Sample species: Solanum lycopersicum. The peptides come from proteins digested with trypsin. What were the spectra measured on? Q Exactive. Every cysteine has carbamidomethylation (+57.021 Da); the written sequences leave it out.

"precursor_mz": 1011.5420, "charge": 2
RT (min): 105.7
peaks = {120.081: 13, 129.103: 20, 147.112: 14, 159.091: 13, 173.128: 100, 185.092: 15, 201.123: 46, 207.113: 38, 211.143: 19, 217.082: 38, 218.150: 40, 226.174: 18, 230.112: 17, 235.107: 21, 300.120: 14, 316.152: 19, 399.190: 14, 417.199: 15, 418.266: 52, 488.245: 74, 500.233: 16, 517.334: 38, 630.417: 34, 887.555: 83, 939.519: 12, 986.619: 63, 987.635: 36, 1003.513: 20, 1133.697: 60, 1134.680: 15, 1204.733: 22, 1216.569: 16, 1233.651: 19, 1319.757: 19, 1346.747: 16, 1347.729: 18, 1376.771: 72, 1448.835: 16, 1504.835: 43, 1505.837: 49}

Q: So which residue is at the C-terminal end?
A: Lysine, symbol K.

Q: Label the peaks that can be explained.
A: 147.112 (y1 +K) | 218.150 (y2 +A) | 418.266 (y4 +SI) | 517.334 (y5 +V) | 630.417 (y6 +L) | 887.555 (y9 +GSL) | 986.619 (y10 +V) | 1133.697 (y11 +F) | 1204.733 (y12 +A) | 1319.757 (y13 +D) | 1376.771 (y14 +G) | 1504.835 (y16 +GA) | 201.123 (b2 +TV) | 316.152 (b3 +D) | 417.199 (b4 +T) | 129.103 (y1-H2O) | 399.190 (b4-H2O) | 500.233 (b5-H2O) | 173.128 (a2) | 217.082 (internal-DT) | 230.112 (internal-TGA) | 120.081 (imm. F) | 1505.837 (y16 M+1)

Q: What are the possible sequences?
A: TVDTTGAGDAFVGSLLVSIAK (confident)